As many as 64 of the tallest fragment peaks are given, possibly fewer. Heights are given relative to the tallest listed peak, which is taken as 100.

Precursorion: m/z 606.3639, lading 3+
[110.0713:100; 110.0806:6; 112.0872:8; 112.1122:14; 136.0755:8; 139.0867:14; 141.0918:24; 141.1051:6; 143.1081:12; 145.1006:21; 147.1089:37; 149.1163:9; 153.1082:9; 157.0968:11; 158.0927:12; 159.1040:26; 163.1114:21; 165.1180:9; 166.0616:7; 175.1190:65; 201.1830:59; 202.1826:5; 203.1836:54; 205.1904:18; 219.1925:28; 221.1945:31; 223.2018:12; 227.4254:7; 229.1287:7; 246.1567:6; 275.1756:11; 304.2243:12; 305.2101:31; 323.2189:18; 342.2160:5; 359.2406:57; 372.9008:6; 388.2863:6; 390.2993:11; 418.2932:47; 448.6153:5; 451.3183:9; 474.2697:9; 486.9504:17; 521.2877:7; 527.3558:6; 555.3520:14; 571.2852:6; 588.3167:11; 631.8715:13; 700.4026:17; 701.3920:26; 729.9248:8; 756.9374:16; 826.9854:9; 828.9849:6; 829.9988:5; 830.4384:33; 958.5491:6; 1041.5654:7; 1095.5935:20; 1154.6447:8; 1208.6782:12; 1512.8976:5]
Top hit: (itraq8)-IHK(itraq8)ELNDLAR
Certainty: secure
Not ruled out: none close
Mods: an iTRAQ 8-plex tag on the N-terminus and an iTRAQ 8-plex tag on K3
Elemental formula: C66[13C]14H137N23[15N]2O22
Calculated monoisotopic mass: 1816.0780 Da
Share of listed intensity explained: 44%
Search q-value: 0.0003
From protein: Ubiquitin conjugating enzyme E2 D2 (UBE2D2, A0A8C2PAN9)
Residues: 6-15
Stretches of unproven order: none
Labelled peaks:
[110.0713:100 "immonium H"; 110.0806:6 "n/a"; 112.0872:8 "immonium R-NH3"; 112.1122:14 "n/a"; 136.0755:8 "n/a"; 139.0867:14 "n/a"; 141.0918:24 "n/a"; 141.1051:6 "n/a"; 143.1081:12 "n/a"; 145.1006:21 "n/a"; 147.1089:37 "n/a"; 149.1163:9 "n/a"; 153.1082:9 "n/a"; 157.0968:11 "n/a"; 158.0927:12 "y1-NH3"; 159.1040:26 "n/a"; 163.1114:21 "n/a"; 165.1180:9 "n/a"; 166.0616:7 "n/a"; 175.1190:65 "y1"; 201.1830:59 "n/a"; 202.1826:5 "n/a"; 203.1836:54 "n/a"; 205.1904:18 "n/a"; 219.1925:28 "n/a"; 221.1945:31 "n/a"; 223.2018:12 "n/a"; 227.4254:7 "n/a"; 229.1287:7 "y2-NH3"; 246.1567:6 "y2"; 275.1756:11 "n/a"; 304.2243:12 "n/a"; 305.2101:31 "tag ion"; 323.2189:18 "n/a"; 342.2160:5 "y3-NH3"; 359.2406:57 "y3"; 372.9008:6 "n/a"; 388.2863:6 "n/a"; 390.2993:11 "a1"; 418.2932:47 "b1"; 448.6153:5 "n/a"; 451.3183:9 "n/a"; 474.2697:9 "y4"; 486.9504:17 "n/a"; 521.2877:7 "n/a"; 527.3558:6 "a2"; 555.3520:14 "b2"; 571.2852:6 "y5-NH3"; 588.3167:11 "y5"; 631.8715:13 "y8²⁺"; 700.4026:17 "y9²⁺"; 701.3920:26 "y6"; 729.9248:8 "b7²⁺"; 756.9374:16 "n/a"; 826.9854:9 "n/a"; 828.9849:6 "n/a"; 829.9988:5 "n/a"; 830.4384:33 "y7"; 958.5491:6 "n/a"; 1041.5654:7 "n/a"; 1095.5935:20 "n/a"; 1154.6447:8 "n/a"; 1208.6782:12 "n/a"; 1512.8976:5 "n/a"]

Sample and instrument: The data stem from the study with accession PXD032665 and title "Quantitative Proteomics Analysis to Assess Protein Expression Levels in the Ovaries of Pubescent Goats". The biological material was derived from Capra hircus. The sample: strain: Anhui white goat; material: ovary; itraq mix: prepubertal and pubertal ovaries. The proteins were cleaved with trypsin. Data acquired on Q Exactive HF.